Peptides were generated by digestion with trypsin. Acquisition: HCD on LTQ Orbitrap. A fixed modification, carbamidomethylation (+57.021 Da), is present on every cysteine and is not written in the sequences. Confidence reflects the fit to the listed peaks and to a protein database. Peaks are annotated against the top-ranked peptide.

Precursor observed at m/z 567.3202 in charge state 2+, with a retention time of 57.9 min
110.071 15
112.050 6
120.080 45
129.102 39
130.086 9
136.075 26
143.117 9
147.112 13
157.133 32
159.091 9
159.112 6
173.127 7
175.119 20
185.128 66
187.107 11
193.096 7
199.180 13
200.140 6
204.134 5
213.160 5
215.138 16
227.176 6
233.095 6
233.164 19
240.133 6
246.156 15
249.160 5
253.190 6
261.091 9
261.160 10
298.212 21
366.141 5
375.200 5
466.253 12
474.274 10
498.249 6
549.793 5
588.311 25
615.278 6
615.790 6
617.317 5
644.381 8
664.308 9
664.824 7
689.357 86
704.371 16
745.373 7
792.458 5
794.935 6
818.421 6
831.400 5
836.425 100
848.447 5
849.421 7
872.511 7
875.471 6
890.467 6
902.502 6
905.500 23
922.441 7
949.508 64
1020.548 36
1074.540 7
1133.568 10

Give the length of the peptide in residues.
Length: 10 residues.

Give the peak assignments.
* 175.119 = y1
* 246.156 = y2
* 375.200 = y3
* 588.311 = y5
* 689.357 = y6
* 836.425 = y7
* 949.508 = y8
* 1020.548 = y9
* 185.128 = b2
* 298.212 = b3
* 818.421 = y7-H2O
* 466.253 = y8-H2O(2+)
* 157.133 = a2
* 233.164 = LF-CO internal
* 261.160 = LF internal
* 120.080 = immonium F

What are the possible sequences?
1. IALFTNVEAR [high]

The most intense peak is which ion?
m/z 836.425, ion y7, the last 7 residues (FTNVEAR), charge 1+.